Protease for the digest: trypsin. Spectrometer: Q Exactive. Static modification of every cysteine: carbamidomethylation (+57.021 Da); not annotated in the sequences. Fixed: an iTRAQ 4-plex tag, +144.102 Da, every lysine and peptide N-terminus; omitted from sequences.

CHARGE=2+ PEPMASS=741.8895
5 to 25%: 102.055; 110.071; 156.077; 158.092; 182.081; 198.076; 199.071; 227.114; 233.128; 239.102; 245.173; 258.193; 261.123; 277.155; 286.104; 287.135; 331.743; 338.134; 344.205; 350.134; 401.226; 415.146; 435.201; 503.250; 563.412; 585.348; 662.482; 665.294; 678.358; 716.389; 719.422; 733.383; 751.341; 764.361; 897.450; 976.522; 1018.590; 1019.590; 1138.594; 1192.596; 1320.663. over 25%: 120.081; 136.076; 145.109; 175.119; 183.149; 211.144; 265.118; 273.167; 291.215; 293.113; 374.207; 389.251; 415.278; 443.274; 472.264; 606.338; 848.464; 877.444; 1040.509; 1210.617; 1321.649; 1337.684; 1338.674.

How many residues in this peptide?
Its length is 11 residues.

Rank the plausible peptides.
QGLYLVTEMER (confidence 99%)

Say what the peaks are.
175.119 [y1], 435.201 [y3], 665.294 [y5], 764.361 [y6], 877.444 [y7], 1040.509 [y8], 1210.617 [y10], 273.167 [b1], 443.274 [b3], 606.338 [b4], 719.422 [b5], 158.092 [y1-17], 287.135 [y2-17], 1192.596 [y10-18], 245.173 [a1], 415.278 [a3], 733.383 [precursor-17^2], 102.055 [imm. E], 136.076 [imm. Y], 145.109 [whole tag]

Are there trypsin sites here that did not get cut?
There are none.

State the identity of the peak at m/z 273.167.
That peak, m/z 273.167, is b1: the first residue (Q), charge 1+.